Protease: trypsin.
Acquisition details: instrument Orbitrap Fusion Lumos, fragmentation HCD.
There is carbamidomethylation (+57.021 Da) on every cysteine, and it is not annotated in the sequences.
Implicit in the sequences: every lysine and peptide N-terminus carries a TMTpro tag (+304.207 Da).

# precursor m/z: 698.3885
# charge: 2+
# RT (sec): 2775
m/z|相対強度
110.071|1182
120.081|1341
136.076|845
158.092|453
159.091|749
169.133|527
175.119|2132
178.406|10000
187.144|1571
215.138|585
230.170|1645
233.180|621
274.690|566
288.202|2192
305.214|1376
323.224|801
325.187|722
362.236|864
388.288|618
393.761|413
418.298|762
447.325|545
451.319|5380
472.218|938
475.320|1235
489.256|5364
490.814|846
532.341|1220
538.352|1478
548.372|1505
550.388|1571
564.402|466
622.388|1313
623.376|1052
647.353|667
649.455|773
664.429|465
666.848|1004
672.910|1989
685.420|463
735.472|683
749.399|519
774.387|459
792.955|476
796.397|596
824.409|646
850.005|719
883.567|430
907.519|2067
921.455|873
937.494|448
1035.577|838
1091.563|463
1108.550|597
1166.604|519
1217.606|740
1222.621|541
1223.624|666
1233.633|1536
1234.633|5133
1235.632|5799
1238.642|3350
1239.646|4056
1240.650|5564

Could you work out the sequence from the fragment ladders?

The 2+ precursor at m/z 698.3885 corresponds to a neutral mass of 1394.762 Da.

y ions read from the C-terminal end; the starting point is water plus a proton (19.018):
y1 175.119: +156.101 = R
y3 489.256: +314.137 = a gap (could be Q + W, in either order)
y(n) 774.387: +285.131 = a gap (could be E + R, or V + W, in either order)
y(n) 921.455: +147.068 = F
MH+ minus the last y ion: 474.31 = a gap (could be A + V, or G + L/I, after taking off the terminal +304.21, in either order)

b ions, from the N-terminus, starting at a proton (1.007):
b1 362.236: +361.229 = G with the terminal +304.21
b2 475.320: +113.084 = L/I
b3 622.388: +147.068 = F
b4 735.472: +113.084 = L/I
b6 907.519: +172.047 = a gap (could be D + G, in either order)
b7 1035.577: +128.058 = Q
Remaining mass between the last b ion and MH+ - H2O: 342.18 = a gap (could be R + W, in either order)

b 1035.577 plus y 175.119 differs from the neutral mass plus two protons by 186.08 = W

From these steps alone: GLFL<gap 172.047>QWR. L = Leu or Ile.

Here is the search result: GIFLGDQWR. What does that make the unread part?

172.047 Da is GD, whose residues add up to 172.048.
The whole peptide comes to 1394.763 Da, against 1394.762 measured.

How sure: 99%
Peak assignments: 489.26 (y3) | 175.12 (y1) | 907.52 (b6) | 305.21 (tag ion) | 120.08 (imm F) | 622.39 (b3) | 475.32 (b2) | 921.46 (y7) | 362.24 (b1) | 1035.58 (b7) | 159.09 (imm W) | 735.47 (b4) | 447.33 (a2) | 774.39 (y6) | 158.09 (y1-NH3)